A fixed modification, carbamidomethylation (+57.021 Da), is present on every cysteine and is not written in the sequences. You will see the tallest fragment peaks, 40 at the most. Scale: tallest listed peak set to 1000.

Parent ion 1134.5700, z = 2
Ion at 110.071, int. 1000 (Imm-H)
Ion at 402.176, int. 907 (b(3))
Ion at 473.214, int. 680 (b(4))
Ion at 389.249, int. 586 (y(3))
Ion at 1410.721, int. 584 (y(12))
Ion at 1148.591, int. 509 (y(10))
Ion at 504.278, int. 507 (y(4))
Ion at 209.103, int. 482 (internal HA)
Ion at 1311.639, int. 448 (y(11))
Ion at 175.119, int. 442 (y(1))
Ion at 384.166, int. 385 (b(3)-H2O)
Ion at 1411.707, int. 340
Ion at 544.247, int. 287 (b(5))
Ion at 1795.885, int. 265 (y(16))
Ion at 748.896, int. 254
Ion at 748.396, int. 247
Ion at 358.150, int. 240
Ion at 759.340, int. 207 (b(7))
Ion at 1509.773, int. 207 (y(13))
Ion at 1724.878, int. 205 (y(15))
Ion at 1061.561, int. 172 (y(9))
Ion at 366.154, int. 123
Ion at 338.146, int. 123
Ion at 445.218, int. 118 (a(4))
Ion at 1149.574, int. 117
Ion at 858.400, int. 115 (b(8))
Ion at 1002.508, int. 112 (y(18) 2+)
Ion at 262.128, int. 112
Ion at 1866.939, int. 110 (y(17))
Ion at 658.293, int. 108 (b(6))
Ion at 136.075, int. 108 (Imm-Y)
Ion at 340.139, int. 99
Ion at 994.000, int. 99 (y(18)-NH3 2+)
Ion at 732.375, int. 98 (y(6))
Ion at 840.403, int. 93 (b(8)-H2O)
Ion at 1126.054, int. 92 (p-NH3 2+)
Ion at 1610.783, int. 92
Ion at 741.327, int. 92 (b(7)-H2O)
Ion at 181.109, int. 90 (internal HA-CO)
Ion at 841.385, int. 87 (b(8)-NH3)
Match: YTHAANTVVYSSNKIDDTIR - high
Modifications: none
Monoisotopic mass: 2267.1182 Da
Error: +3.2 ppm
Matched intensity: 84%
Cleavages seen: 14 of 19
Protein: WD repeat-containing protein 82 (WDR82, Q6UXN9)
Protein's organism: Homo sapiens
Precursor neutral mass: 2267.125 Da
Order taken from the database: Y1-T2, S12-K14, I15-D16, T18-I19

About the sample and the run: The sample derives from Homo sapiens. Recorded for this sample: material: peripheral blood mononuclear cells; treatment: untreated control; extract: nuclear proteins; method: Q Exactive LC-MS/MS. The protein sample was treated with trypsin for digestion. Fragmentation technique: HCD.